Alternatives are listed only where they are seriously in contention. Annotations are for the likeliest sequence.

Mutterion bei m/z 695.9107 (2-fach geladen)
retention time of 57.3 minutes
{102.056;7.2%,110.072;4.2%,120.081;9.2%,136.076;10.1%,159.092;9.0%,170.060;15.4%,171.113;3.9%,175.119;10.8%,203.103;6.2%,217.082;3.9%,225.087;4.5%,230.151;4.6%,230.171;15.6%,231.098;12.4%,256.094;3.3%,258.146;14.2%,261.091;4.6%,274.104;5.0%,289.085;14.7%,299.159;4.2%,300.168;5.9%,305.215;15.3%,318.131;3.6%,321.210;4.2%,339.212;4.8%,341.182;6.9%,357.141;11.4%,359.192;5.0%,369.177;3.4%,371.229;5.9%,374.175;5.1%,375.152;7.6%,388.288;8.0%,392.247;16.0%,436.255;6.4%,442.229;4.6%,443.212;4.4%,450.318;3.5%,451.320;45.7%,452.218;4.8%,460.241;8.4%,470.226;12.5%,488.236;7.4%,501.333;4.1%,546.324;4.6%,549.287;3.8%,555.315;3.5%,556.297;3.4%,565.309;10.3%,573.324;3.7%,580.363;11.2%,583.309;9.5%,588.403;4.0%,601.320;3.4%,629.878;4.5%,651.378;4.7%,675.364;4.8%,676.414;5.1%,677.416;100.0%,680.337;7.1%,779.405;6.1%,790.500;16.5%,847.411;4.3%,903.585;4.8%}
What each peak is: 451.320 = y1 +K(tmtpro); 580.363 = y2 +E; 677.416 = y3 +P; 790.500 = y4 +L; 903.585 = y5 +L; 231.098 = b2 +TE; 318.131 = b3 +S; 375.152 = b4 +G; 488.236 = b5 +I; 601.320 = b6 +L; 357.141 = b4-H2O; 470.226 = b5-H2O; 583.309 = b6-H2O; 203.103 = a2; 460.241 = a5; 573.324 = a6; 171.113 = int. GI; 217.082 = int. ES; 256.094 = int. ESG-H2O; 258.146 = int. SGI; 274.104 = int. ESG; 371.229 = int. SGIL; 102.056 = immonium E; 305.215 = whole tag
Peptide candidates:
- TESGILLPEK(tmtpro) - very strong, 99%
Modifications: a TMTpro tag on K10
Theoretical neutral mass: 1389.8040 Da
Precursor error: +2.1 ppm
Share of listed intensity explained: 55%
Backbone bonds with an ion: 8 of 9
Observed mass: 1389.807 Da
Order not shown by the fragments: T1-E2

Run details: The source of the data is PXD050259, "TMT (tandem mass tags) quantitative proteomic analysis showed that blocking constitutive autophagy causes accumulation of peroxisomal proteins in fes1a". Species: Arabidopsis thaliana. Sample conditions: material: seedlings; medium: MS solid medium. Digestion enzyme: trypsin. Spectra were recorded on Q Exactive HF using HCD fragmentation.